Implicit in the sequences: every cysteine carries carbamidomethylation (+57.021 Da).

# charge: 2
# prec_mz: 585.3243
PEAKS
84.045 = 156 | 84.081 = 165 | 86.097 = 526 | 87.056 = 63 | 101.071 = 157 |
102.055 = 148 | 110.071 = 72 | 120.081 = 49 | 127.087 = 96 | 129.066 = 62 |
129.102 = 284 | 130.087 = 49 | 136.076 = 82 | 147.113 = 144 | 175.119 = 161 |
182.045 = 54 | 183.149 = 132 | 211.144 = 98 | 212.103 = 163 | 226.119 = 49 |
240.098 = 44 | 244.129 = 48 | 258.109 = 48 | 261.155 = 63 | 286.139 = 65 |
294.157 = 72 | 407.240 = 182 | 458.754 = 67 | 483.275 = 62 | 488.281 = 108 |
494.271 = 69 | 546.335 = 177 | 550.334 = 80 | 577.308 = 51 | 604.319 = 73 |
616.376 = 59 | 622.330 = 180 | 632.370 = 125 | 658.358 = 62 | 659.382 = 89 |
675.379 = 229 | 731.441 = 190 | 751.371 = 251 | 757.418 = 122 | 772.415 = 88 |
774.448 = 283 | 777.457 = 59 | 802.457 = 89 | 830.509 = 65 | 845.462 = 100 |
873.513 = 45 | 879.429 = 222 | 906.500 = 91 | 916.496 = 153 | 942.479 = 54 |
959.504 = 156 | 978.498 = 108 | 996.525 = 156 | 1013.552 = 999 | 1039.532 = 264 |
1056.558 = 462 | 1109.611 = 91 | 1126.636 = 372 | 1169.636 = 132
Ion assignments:
mz,ion
84.08,imm(K-NH3)
86.10,imm(L/I)
87.06,imm(N)
129.10,y1-H2O
130.09,y1-NH3
147.11,y1
183.15,a2
211.14,b2
244.13,y2-NH3
261.16,y2
488.28,y4
659.38,y5
845.46,y6
942.48,y7-NH3
959.50,y7
1039.53,y8-NH3
1056.56,y8
1169.64,parent
Leading candidate: LPNWK(carb)NLNK (high, 90%)
Molecular formula: C53H84N16O14
Backbone bonds with an ion: 7 of 8
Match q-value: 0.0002
Protein: Putrescine-binding periplasmic protein SpuD (spuD, Q9I6J1)
Species: Pseudomonas aeruginosa
Neutral mass: 1168.634 Da
Residues whose order the peaks leave open: N6-L7

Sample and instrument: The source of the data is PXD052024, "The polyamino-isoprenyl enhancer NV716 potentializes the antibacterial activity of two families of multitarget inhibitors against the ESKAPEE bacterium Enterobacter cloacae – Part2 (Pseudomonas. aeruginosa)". Origin (species): Pseudomonas aeruginosa BWHPSA046. Peptides were generated by digestion with trypsin. Acquired on Q Exactive Plus. Note that fragments of known charge are reported as if singly charged.